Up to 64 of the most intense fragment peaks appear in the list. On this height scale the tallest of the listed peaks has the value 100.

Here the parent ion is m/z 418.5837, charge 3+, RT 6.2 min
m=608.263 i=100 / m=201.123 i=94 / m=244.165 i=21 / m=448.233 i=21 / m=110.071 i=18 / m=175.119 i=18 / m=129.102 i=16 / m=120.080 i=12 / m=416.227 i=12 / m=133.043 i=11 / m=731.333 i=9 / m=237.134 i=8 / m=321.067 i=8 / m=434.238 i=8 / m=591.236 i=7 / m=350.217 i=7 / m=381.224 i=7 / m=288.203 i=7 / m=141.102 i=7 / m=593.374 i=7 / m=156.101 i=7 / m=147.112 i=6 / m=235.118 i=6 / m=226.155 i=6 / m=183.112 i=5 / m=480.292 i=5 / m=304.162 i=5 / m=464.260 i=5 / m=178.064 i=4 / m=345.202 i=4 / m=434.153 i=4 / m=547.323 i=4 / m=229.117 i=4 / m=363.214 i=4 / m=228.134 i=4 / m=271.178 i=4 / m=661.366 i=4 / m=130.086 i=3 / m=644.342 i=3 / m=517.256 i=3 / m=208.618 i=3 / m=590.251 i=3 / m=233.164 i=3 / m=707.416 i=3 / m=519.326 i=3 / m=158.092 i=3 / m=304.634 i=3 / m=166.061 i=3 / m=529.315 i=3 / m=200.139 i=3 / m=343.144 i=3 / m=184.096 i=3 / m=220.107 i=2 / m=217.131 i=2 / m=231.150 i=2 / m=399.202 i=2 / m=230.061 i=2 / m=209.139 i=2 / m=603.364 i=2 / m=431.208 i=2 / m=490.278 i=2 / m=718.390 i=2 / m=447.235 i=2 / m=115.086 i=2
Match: KFGTINIVHPK (confident, 99%)
PTMs: none; Formula: C59H96N16O14; Error: +0.1 ppm; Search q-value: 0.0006; Precursor neutral mass: 1252.729 Da; Residues the ladder does not order: K1-T4
Interpreted peaks: 110.07 imm H, 120.08 imm F, 129.10 y1-H2O, 130.09 y1-NH3, 147.11 y1, 158.09 b3-H2O(2+), 208.62 b4-H2O(2+), 226.16 y2-H2O, 244.17 y2, 350.22 int. IVH, 363.21 y3-H2O, 381.22 y3, 416.23 b4-H2O, 434.24 b4, 464.26 int. NIVH, 480.29 y4, 519.33 a5, 529.32 b5-H2O, 547.32 b5, 593.37 y5, 644.34 b6-NH3, 661.37 b6, 707.42 y6

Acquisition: Proteolytic enzyme: trypsin. Tandem mass spectra were obtained on Orbitrap Fusion Lumos.